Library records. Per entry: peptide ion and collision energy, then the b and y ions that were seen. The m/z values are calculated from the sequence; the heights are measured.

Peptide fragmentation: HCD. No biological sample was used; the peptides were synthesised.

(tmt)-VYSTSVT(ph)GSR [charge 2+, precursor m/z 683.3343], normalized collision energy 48
175.119 | 99 y1
262.151 | 13 y2
319.172 | 38 y3
329.239 | 100 b1
492.302 | 47 b2
579.334 | 36 b3
680.382 | 27 b4
767.414 | 21 b5
866.482 | 3 b6

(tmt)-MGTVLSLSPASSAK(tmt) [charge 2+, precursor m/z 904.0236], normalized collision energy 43
361.211 | 25 b1
376.276 | 63 y1
418.232 | 22 b2
447.313 | 21 y2
519.280 | 100 b3
534.345 | 25 y3
618.348 | 83 b4
621.377 | 35 y4
731.432 | 70 b5
789.467 | 74 y6
818.464 | 61 b6
876.499 | 23 y7
931.548 | 14 b7
1018.580 | 29 b8
1076.615 | 14 y9

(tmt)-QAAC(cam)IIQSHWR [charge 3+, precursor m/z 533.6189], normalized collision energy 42
175.119 | 29 y1
249.632 | 6 y3(2+)
293.148 | 2 y4(2+)
358.229 | 37 b1
361.198 | 20 y2
429.266 | 72 b2
498.257 | 12 y3
500.303 | 100 b3
585.289 | 31 y4
660.334 | 97 b4
713.348 | 41 y5
773.418 | 19 b5
826.432 | 24 y6
886.502 | 3 b6
939.516 | 4 y7
1099.547 | 1 y8

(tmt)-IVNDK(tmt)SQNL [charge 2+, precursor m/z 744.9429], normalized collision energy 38
246.145 | 4 y2
343.254 | 100 b1
442.323 | 38 b2
514.829 | 22 b5(2+)
556.366 | 17 b3
558.345 | 20 b6(2+)
622.374 | 40 b7(2+)
671.393 | 82 b4
679.396 | 55 b8(2+)
818.493 | 51 y5
933.520 | 10 y6
1028.651 | 2 b5
1047.563 | 23 y7
1115.682 | 2 b6
1146.632 | 37 y8
1243.741 | 1 b7

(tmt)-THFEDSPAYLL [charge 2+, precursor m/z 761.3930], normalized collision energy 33
245.186 | 10 y2
331.218 | 1 b1
430.211 | 8 b5(2+)
468.277 | 6 b2
473.727 | 44 b6(2+)
522.253 | 40 b7(2+)
557.772 | 100 b8(2+)
576.339 | 2 y5
615.345 | 4 b3
639.304 | 9 b9(2+)
695.846 | 2 b10(2+)
744.388 | 5 b4
859.415 | 12 b5
946.447 | 16 b6
1114.537 | 13 b8
1277.600 | 5 b9

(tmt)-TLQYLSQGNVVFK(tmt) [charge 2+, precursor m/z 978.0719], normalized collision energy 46
331.218 | 99 b1
376.276 | 34 y1
444.302 | 65 b2
523.344 | 28 y2
572.361 | 100 b3
622.413 | 11 y3
721.481 | 2 y4
735.424 | 40 b4
835.524 | 1 y5
848.508 | 13 b5
892.545 | 2 y6
935.540 | 7 b6
1063.599 | 2 b7
1107.636 | 1 y8
1120.620 | 3 b8
1234.663 | 2 b9

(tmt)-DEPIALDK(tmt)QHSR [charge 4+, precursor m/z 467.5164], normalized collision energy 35
175.119 | 15 y1
200.109 | 1 y3(2+)
262.151 | 4 y2
295.514 | 1 y5(3+)
345.197 | 25 b1
371.551 | 3 y7(3+)
395.230 | 3 y8(3+)
399.210 | 5 y3
442.767 | 29 y5(2+)
465.275 | 1 y10(3+)
474.240 | 99 b2
500.280 | 25 y6(2+)
508.289 | 3 y11(3+)
527.268 | 5 y4
556.822 | 37 y7(2+)
564.982 | 1 b11(3+)
571.292 | 39 b3
592.341 | 100 y8(2+)
648.883 | 8 y9(2+)
684.377 | 13 b4
755.414 | 6 b5

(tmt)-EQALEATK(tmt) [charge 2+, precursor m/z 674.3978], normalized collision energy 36
359.213 | 100 b1
376.276 | 75 y1
477.323 | 65 y2
487.271 | 87 b2
548.361 | 37 y3
558.308 | 77 b3
671.393 | 30 b4
677.403 | 37 y4
790.487 | 29 y5
800.435 | 100 b5
861.524 | 37 y6
871.472 | 33 b6
989.583 | 25 y7